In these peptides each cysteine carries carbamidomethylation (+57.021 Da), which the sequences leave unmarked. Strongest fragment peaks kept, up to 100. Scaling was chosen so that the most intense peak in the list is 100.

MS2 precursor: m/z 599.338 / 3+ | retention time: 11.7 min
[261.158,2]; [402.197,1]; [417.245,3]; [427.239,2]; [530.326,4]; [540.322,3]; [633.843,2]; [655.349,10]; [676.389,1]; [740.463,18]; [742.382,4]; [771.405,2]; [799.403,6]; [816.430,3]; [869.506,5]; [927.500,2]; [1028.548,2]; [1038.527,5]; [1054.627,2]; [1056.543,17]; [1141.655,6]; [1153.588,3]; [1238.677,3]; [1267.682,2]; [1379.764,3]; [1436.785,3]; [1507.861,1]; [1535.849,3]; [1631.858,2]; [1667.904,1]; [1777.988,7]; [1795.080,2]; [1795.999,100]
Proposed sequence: RQAAIDSGKEPIIGVNK
Reliability: 99%
PTMs: none | Chemical formula: C77H134N24O25 | Monoisotopic mass: 1794.9952 Da | Matched intensity: 93% | Backbone bonds with an ion: 12 of 16 | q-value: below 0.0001 | Protein match: methylmalonyl-CoA mutase (Amuc_1983, B2UNS8) | Neutral mass: 1794.992 Da | Order not fixed by the main ion series: R1-A4, N16-K17
Matched peaks: {"261.158": "y(2)", "402.197": "SGKE internal", "417.245": "y(4)", "427.239": "b(4)", "530.326": "y(5)", "540.322": "b(5)", "633.843": "b(12)^2", "655.349": "b(6)", "676.389": "y(13)-H2O^2", "740.463": "y(7)", "742.382": "b(7)", "771.405": "a(8)", "799.403": "b(8)", "869.506": "y(8)", "927.500": "b(9)", "1028.548": "a(10)", "1038.527": "b(10)-H2O", "1054.627": "y(10)", "1056.543": "b(10)", "1141.655": "y(11)", "1153.588": "b(11)", "1238.677": "y(12)-H2O", "1379.764": "b(13)", "1436.785": "b(14)", "1507.861": "a(15)", "1535.849": "b(15)", "1631.858": "b(16)-H2O", "1795.999": "prec"}

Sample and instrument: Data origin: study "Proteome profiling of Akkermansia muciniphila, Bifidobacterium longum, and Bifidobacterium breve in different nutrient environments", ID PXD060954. The sample was obtained from Akkermansia muciniphila ATCC BAA-835. Conditions of this sample: strain: ATCC BAA-835; treatment: monoculture; medium: BHI base medium; material: cell pellet; time: 24 h. Enzyme used for proteolysis: trypsin. Which instrument? timsTOF Pro.